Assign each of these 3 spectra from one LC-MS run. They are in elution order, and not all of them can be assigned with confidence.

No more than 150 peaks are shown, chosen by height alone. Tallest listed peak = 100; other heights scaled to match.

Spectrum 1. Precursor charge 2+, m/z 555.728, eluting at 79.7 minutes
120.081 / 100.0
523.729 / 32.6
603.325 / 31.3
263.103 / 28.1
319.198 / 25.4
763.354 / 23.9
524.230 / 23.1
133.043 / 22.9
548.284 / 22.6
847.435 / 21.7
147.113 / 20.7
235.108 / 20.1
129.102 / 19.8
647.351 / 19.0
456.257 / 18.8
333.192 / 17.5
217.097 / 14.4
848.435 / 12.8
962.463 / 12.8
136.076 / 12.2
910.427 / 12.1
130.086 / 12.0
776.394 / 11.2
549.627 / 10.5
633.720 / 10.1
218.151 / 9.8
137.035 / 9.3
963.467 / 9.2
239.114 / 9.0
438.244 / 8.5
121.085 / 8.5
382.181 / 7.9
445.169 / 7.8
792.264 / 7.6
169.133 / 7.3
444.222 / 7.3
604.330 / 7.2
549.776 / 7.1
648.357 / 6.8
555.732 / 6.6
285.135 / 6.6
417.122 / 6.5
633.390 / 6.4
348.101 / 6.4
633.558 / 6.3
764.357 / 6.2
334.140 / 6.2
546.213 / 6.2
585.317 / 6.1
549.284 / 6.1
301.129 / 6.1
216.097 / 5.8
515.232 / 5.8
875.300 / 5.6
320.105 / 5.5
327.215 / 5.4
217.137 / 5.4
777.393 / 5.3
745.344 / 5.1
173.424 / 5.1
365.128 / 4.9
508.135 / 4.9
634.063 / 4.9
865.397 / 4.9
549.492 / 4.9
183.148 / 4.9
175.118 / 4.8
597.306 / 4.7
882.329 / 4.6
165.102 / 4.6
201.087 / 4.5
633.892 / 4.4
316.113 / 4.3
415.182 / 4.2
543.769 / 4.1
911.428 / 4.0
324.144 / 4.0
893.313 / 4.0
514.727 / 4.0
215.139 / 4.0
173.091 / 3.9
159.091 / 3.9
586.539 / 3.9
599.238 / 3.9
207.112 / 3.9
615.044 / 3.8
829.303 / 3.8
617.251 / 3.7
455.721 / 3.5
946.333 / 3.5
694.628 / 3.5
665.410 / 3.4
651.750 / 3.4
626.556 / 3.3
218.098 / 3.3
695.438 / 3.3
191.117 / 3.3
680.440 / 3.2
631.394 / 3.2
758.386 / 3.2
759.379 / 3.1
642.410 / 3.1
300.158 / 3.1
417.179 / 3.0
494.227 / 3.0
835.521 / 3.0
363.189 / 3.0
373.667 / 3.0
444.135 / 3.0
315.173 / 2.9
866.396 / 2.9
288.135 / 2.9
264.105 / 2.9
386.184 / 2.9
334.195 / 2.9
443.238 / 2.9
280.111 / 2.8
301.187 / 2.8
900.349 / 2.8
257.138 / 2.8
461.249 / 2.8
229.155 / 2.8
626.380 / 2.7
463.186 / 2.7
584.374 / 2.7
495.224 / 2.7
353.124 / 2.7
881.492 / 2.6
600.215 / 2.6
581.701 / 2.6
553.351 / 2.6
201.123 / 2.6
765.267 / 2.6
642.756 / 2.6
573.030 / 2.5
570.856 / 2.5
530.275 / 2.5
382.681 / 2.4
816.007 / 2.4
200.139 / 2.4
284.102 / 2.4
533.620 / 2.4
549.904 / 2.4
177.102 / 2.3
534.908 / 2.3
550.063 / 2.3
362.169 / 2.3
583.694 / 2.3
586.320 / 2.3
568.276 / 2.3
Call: C[+39.9949]GFC[+57.0215]FHTAK
How sure: 75%
Lower-ranked matches: another sequence or form 25%
Peaks accounted for: 120.081 (imm(F)), 121.085 (imm(F) 13C), 129.102 (y1-H2O), 130.086 (y1-NH3), 133.043 (imm(C(cam))), 147.113 (y1), 200.139 (y2-H2O), 201.123 (y2-NH3), 218.151 (y2), 301.187 (y3-H2O), 319.198 (y3), 320.105 (a3), 348.101 (b3), 365.128 (GFC[+57.0215] internal), 373.667 (y6-NH3^2+), 382.181 (y6^2+), 382.681 (y6^2+ 13C), 386.184 (FHT internal), 438.244 (y4-H2O), 445.169 (C[+57.0215]FH internal), 455.721 (y7^2+), 456.257 (y4), 508.135 (b4), 546.213 (C[+57.0215]FHT internal), 555.732 (precursor^2+), 585.317 (y5-H2O), 586.320 (y5-H2O 13C), 603.325 (y5), 604.330 (y5 13C), 745.344 (y6-H2O), 763.354 (y6), 764.357 (y6 13C), 792.264 (b6), 875.300 (b7-H2O), 893.313 (b7), 910.427 (y7), 911.428 (y7 13C), 946.333 (b8-H2O)

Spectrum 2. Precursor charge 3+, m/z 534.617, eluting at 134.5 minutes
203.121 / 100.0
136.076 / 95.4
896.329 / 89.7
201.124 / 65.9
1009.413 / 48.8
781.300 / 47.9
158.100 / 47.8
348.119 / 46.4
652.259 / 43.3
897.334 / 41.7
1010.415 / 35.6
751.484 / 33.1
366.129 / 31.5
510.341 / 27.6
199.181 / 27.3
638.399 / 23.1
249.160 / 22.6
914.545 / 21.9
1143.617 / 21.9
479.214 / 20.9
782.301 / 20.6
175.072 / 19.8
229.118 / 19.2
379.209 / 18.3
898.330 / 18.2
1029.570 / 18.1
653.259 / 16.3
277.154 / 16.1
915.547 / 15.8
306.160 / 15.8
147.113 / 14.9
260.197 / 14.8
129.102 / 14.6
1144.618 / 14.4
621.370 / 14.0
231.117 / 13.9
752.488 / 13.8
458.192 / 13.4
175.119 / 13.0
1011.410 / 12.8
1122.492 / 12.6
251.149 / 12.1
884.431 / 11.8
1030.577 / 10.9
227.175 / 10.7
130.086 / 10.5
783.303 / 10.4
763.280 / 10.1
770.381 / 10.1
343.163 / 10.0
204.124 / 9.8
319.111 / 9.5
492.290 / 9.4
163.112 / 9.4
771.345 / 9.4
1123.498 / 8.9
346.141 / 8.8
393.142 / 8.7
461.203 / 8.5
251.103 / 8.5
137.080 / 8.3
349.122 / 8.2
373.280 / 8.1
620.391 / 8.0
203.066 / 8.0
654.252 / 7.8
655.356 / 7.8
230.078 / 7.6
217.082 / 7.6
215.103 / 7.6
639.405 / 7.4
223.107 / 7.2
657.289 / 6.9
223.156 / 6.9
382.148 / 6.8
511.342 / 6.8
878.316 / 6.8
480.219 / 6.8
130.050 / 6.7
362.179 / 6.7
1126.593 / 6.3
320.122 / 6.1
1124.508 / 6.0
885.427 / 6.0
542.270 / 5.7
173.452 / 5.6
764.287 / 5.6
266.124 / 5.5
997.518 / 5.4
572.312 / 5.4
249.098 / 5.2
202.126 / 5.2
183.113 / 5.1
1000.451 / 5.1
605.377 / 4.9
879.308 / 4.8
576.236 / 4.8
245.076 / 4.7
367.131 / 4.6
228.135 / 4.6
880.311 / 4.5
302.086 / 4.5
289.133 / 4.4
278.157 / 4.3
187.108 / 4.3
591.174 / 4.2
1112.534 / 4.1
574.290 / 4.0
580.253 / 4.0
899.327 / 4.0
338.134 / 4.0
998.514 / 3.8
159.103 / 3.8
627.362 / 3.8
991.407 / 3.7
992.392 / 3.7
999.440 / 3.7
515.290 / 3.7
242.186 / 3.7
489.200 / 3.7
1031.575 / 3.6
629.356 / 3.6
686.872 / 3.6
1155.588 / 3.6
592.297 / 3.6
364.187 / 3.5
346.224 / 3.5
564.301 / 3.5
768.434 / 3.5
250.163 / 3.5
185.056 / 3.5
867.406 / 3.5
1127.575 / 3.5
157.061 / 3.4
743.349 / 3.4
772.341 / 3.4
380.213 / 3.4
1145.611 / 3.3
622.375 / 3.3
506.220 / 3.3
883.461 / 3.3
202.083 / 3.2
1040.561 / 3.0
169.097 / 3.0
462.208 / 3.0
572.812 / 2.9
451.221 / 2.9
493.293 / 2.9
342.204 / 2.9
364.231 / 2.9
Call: MVDLNDYLQHILK
How sure: 99%
Lower-ranked matches: none close
Peaks accounted for: 129.102 (y1-H2O), 130.086 (y1-NH3), 136.076 (imm(Y)), 137.080 (imm(Y) 13C), 147.113 (y1), 203.121 (a2), 204.124 (a2 13C), 231.117 (b2), 242.186 (y2-H2O), 260.197 (y2), 343.163 (DLN internal), 346.141 (b3), 373.280 (y3), 379.209 (LQH internal), 380.213 (LQH internal 13C), 393.142 (NDY internal), 458.192 (DLND internal), 492.290 (LQHI internal), 493.293 (LQHI internal 13C), 510.341 (y4), 511.342 (y4 13C), 515.290 (y8^2+), 542.270 (YLQH internal), 572.312 (y9^2+), 572.812 (y9^2+ 13C), 621.370 (y5-NH3), 622.375 (y5-NH3 13C), 638.399 (y5), 639.405 (y5 13C), 751.484 (y6), 752.488 (y6 13C), 914.545 (y7), 915.547 (y7 13C), 1029.570 (y8), 1030.577 (y8 13C), 1031.575 (y8 13C2), 1126.593 (y9-NH3), 1143.617 (y9), 1144.618 (y9 13C), 1145.611 (y9 13C2)

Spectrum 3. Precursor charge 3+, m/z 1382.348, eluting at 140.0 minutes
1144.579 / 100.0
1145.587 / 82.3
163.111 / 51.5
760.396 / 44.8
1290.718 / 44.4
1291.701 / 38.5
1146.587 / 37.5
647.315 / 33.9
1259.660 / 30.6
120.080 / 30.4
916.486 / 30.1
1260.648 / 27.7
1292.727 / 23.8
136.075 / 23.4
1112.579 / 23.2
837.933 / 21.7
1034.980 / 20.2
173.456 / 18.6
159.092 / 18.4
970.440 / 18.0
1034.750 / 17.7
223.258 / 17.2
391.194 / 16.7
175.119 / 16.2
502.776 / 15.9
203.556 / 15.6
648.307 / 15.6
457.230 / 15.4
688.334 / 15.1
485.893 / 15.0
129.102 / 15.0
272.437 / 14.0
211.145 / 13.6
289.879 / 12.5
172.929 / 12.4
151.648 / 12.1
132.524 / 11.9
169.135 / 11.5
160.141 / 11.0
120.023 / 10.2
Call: IKEEPVSDITFPVSEELEADLASGDQSLPMGVLGAQSER isolated at M+1
How sure: 60%
Lower-ranked matches: another sequence or form 40%
Peaks accounted for: 120.080 (imm(F)), 175.119 (y1), 391.194 (y3), 647.315 (y6), 760.396 (y7), 916.486 (y9), 1112.579 (b10), 1144.579 (y11), 1145.587 (y11 13C), 1146.587 (y11 13C2), 1259.660 (b11)

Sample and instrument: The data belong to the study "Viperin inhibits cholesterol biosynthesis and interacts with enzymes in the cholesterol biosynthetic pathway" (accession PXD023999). The sample was taken from Homo sapiens. Recorded for this sample: strain: HEK293T; material: cells; genotype: 3x-FLAG-viperin overexpression; treatment: anti-FLAG pull-down; extract: anti-FLAG immunoprecipitation. The digest was prepared with trypsin. Instrument: Orbitrap Fusion (fragmentation by HCD).